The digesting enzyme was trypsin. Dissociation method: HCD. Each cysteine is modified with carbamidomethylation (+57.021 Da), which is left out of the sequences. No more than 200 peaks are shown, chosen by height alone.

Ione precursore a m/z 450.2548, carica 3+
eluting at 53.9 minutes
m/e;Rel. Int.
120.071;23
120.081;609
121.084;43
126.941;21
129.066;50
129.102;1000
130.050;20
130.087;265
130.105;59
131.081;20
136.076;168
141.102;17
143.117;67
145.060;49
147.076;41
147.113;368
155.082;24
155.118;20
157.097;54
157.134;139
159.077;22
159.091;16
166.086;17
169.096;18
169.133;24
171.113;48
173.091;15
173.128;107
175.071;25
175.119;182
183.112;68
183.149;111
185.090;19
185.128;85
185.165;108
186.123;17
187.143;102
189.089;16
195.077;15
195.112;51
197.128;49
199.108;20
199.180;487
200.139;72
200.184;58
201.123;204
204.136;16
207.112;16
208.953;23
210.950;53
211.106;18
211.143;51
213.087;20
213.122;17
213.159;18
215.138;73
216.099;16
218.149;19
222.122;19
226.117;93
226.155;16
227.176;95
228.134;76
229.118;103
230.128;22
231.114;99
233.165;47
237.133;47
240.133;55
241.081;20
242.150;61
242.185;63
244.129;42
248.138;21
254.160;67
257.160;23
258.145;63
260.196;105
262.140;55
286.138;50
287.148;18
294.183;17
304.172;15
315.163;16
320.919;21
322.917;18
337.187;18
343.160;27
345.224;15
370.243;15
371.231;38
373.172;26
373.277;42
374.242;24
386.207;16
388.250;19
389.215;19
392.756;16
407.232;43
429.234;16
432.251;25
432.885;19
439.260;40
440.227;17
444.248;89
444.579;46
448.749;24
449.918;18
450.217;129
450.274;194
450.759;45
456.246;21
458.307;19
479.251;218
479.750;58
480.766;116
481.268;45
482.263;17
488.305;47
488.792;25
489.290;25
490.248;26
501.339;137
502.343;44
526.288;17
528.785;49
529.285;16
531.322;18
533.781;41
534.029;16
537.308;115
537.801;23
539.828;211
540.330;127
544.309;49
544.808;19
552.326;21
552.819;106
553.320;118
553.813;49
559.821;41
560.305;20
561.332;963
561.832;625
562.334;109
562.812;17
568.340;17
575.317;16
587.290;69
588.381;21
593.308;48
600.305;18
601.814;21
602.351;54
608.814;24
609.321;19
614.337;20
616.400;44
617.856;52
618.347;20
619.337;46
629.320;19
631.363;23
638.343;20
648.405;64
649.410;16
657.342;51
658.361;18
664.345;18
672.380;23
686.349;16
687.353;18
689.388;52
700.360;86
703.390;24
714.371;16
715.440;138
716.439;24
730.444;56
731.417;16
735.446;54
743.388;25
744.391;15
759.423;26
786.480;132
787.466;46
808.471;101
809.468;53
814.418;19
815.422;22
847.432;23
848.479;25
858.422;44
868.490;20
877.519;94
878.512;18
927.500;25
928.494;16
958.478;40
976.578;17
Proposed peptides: {"SGVEVFNKDLLK": "high"}
Modified residues: none; Molecular formula: C61H101N15O19; Monoisotopic mass: 1347.7398 Da; Precursor error: +2.0 ppm; Share of listed intensity explained: 28%; Bonds covered: 11 of 11; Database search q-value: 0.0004; Protein: Thymosin beta-4 (tmsb4, A0A2B4SEM4); Termini: one end was not made by the enzyme; Residues whose order the peaks leave open: none
Marked peaks: 147.113 [y(1)] | 260.196 [y(2)] | 373.277 [y(3)] | 187.143 [y(3)++] | 488.305 [y(4)] | 616.400 [y(5)] | 730.444 [y(6)] | 877.519 [y(7)] | 439.260 [y(7)++] | 976.578 [y(8)] | 488.792 [y(8)++] | 553.320 [y(9)++] | 631.363 [y(11)++] | 145.060 [b(2)] | 244.129 [b(3)] | 373.172 [b(4)] | 601.814 [b(11)++] | 129.102 [y(1)-H2O] | 130.087 [y(1)-NH3] | 242.185 [y(2)-H2O] | 544.309 [y(9)-H2O++] | 226.117 [b(3)-H2O] | 593.308 [b(11)-NH3++] | 444.248 [precursor-H2O+++] | 286.138 [GVE internal] | 120.081 [F immonium] | 121.084 [F immonium isotope] | 130.105 [y(1)-H2O isotope] | 444.579 [precursor-H2O+++ isotope] | 489.290 [y(8)++ isotope] | 544.808 [y(9)-H2O++ isotope]